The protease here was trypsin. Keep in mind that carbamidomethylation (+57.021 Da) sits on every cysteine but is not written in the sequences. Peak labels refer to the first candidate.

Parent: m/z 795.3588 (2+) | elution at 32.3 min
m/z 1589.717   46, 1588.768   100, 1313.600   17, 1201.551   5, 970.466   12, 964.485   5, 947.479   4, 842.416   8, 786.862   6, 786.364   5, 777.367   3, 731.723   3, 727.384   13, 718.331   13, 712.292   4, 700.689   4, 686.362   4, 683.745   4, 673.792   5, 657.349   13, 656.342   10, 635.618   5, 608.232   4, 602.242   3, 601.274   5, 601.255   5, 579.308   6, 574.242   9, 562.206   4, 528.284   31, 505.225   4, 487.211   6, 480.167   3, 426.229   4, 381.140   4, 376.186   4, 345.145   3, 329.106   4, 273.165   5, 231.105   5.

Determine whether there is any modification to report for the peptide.
None.

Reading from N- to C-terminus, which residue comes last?
It is lysine (K).

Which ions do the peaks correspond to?
528.284 = y4, 656.342 = y6, 727.384 = y7, 842.416 = y8, 970.466 = y9, 1313.600 = y12, 505.225 = b4, 487.211 = b4-H2O, 602.242 = b5-H2O, 786.364 = precursor-H2O(2+), 1589.717 = precursor, 376.186 = internal FID, 786.862 = precursor-H2O(2+)+i

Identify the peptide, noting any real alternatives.
EFIDDQDAGAPHFK
Confidence: 0.99

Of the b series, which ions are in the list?
b4.

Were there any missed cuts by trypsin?
No site was missed.

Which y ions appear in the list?
y4, y6, y7, y8, y9 and y12.

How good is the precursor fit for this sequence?
The theoretical value, m/z 795.3652, yields a relative error of -8.0 ppm.